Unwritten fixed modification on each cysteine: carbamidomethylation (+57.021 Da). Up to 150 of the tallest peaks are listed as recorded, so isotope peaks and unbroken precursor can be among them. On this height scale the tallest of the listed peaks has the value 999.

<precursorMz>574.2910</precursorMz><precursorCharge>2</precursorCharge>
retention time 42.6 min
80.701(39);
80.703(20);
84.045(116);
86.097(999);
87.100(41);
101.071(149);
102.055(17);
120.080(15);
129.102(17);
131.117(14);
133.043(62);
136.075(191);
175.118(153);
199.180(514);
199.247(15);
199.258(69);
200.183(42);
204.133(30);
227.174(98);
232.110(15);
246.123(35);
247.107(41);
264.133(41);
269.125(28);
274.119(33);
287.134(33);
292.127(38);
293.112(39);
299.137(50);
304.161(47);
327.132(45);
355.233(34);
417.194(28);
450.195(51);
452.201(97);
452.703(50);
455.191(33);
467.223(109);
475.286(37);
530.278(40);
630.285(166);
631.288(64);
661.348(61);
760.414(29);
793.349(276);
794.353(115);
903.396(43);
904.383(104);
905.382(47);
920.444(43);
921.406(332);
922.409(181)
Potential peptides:
#1 LIQYYYER (confident, 99%)
Modifications: none
Chemical formula: C55H78N12O15
Error: -3.1 ppm
Precursor neutral mass: 1146.567 Da
Peak assignments: 86.097 (imm(L/I)), 199.180 (a2), 921.406 (y6), 793.349 (y5), 136.075 (imm(Y)), 922.409 (y6 M+1), 630.285 (y4), 175.118 (y1), 101.071 (imm(Q)), 84.045 (imm(E-H2O)), 794.353 (y5 M+1), 467.223 (y3), 904.383 (y6-NH3), 227.174 (b2), 452.201 (y6-H2O++), 631.288 (y4 M+1), 450.195 (y3-NH3), 299.137 (YY-CO internal), 452.703 (y6-H2O++ M+1), 905.382 (y6-NH3 M+1), 304.161 (y2), 327.132 (YY internal), 903.396 (y6-H2O), 200.183 (a2 M+1), 87.100 (imm(L/I) M+1), 264.133 (QY-CO internal), 293.112 (YE internal), 292.127 (QY internal), 355.233 (b3), 287.134 (y2-NH3), 455.191 (QYY internal), 102.055 (imm(E))

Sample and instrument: Source species: Bos taurus. Sample details: strain: TBL20 (BL20 infected with Theileria annulata Hissar); material: extracellular vesicles from culture supernatant; treatment: Theileria annulata infection; time: 12 hours conditioning; medium: RPMI with 20% EV-depleted fetal calf serum; extract: ultracentrifugation EV pellet, tryptic digest. Enzyme used for proteolysis: trypsin. Run on Q Exactive.